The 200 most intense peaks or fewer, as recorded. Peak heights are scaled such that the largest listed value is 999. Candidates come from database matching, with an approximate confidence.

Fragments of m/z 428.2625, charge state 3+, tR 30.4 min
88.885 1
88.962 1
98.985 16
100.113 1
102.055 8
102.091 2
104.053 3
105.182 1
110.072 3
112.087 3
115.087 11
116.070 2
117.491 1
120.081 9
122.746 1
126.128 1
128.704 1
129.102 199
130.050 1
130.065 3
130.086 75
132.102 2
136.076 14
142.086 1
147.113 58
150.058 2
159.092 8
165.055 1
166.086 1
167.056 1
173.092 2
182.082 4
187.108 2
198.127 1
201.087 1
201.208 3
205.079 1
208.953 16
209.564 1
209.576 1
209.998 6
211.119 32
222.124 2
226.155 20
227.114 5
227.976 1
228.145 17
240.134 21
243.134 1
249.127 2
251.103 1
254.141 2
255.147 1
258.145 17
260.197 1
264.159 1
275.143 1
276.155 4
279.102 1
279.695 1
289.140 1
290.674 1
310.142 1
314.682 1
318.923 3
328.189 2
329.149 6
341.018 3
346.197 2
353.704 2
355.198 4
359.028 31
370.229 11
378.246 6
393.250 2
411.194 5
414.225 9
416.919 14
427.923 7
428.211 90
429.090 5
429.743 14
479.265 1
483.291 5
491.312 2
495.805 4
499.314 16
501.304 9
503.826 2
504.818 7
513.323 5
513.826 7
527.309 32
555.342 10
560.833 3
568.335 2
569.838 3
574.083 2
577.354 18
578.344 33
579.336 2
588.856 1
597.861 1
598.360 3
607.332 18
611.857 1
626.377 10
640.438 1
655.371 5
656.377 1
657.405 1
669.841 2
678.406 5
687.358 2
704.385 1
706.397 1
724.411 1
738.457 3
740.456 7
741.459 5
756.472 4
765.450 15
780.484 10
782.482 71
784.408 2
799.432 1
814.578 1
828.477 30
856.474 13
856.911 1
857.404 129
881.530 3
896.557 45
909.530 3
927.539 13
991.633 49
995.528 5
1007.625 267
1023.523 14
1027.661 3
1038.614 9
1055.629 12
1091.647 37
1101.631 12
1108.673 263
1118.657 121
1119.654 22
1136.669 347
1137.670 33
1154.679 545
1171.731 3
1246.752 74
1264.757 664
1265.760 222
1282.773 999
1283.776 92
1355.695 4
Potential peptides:
  ARWLVRPKEK - 0.99
Matched intensity: 54% | Bonds covered: 7 of 9 | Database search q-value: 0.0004 | Organism: Homo sapiens | Observed mass: 1281.766 Da | Residues whose order the peaks leave open: A1-R2, P7-K8
Annotated peaks:
1282.773,precursor
1136.669,b9
1007.625,b8
1108.673,a9
129.102,y1-H2O
1118.657,b9-H2O
1283.776,precursor 13C
130.086,y1-NH3
782.482,b6
147.113,y1
1137.670,b9 13C
211.119,b2-NH3
527.309,b4
1119.654,b9-H2O 13C
228.145,b2
258.145,y2-H2O
499.314,a4
765.450,b6-NH3
1055.629,y8
370.229,y6-NH3²⁺
555.342,int RWLV
626.377,b5
1038.614,y8-NH3
501.304,y4
414.225,b3
102.055,imm. E
159.092,imm. W
483.291,y4-H2O
355.198,int PKE
495.805,b8-NH3²⁺
756.472,y6
276.155,y2
112.087,imm. R-NH3
738.457,y6-H2O
264.159,b4²⁺
597.861,y9-NH3²⁺
657.405,y5

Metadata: The sample originates from Homo sapiens. Sample details: material: lung tumor tissue; clinical group: non-small cell lung carcinoma; extract: MHC class I immunoprecipitation (W6/32), eluted peptides. The samples were not digested with a protease. The instrument was orbitrap.